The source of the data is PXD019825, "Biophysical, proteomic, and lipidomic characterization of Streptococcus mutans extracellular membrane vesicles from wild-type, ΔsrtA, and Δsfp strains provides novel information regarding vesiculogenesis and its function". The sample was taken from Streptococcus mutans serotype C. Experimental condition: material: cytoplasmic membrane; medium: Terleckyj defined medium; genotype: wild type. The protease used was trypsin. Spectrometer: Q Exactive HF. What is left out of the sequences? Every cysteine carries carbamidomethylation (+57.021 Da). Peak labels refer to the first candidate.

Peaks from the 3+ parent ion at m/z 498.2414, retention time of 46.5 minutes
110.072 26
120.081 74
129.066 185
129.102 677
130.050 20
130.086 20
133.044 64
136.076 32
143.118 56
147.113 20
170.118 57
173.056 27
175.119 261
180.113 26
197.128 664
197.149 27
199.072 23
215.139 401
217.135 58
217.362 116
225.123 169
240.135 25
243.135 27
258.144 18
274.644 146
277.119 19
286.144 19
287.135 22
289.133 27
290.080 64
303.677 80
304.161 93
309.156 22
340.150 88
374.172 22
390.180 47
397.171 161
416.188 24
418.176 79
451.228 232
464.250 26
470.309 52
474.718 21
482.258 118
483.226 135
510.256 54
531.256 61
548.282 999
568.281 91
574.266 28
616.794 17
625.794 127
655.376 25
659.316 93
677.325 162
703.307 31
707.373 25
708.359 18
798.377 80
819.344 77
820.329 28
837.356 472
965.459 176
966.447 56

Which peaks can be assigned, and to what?
mz,ion
175.119,y1 +R
304.161,y2 +E
451.228,y3 +F
548.282,y4 +P
274.644,y4++
677.325,y5 +E
837.356,y6 +C
965.459,y7 +K
483.226,y7++
568.281,y9++ +GI
625.794,y10++ +D
243.135,b2 +EI
287.135,y2-NH3
531.256,y4-NH3
659.316,y5-H2O
819.344,y6-H2O
820.329,y6-NH3
474.718,y7-NH3++
616.794,y10-H2O++
225.123,b2-H2O
340.150,b3-H2O
397.171,b4-H2O
510.256,b5-H2O
798.377,b7-H2O
215.139,a2
173.056,DG internal
277.119,FE internal
289.133,KC internal
290.080,CE internal
374.172,EPF internal
418.176,KCE internal
120.081,imm F
133.044,imm C(cam)

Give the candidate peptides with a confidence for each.
EIDGIKCEPFER, probability 0.99

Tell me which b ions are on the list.
b2.

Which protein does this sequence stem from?
Large ribosomal subunit assembly factor BipA (typA, A0AAX1JZJ9), residues 396 to 407.

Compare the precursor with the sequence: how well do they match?
The deviation from the calculated m/z of 498.2415 is -0.3 ppm.